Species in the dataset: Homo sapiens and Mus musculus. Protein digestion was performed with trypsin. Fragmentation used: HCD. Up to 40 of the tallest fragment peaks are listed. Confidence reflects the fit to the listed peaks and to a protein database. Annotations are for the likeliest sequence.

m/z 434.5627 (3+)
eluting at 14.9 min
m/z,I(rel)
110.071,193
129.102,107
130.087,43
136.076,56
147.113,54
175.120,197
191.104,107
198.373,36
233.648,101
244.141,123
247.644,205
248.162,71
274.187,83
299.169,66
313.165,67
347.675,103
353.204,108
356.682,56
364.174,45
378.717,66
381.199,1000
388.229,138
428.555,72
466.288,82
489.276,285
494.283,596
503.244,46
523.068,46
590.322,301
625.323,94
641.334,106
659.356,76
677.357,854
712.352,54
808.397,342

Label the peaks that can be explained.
{"b3": 381.199, "y6": 677.357, "b4": 494.283, "y7": 808.397, "y5": 590.322, "y4": 489.276, "b4(2+)": 247.644, "y1": 175.120, "imm H": 110.071, "y3": 388.229, "b2": 244.141, "a3": 353.204, "b3(2+)": 191.104, "b6-H2O(2+)": 347.675, "b5": 625.323, "y2": 274.187, "a4": 466.288, "y6-H2O": 659.356, "precursor-H2O(3+)": 428.555, "b5(2+)": 313.165, "b6(2+)": 356.682, "b6": 712.352, "b3-NH3": 364.174}

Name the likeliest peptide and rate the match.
{"SRHIMSTTNVR": "99%"}

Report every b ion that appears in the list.
b2, b3, b4, b5 and b6.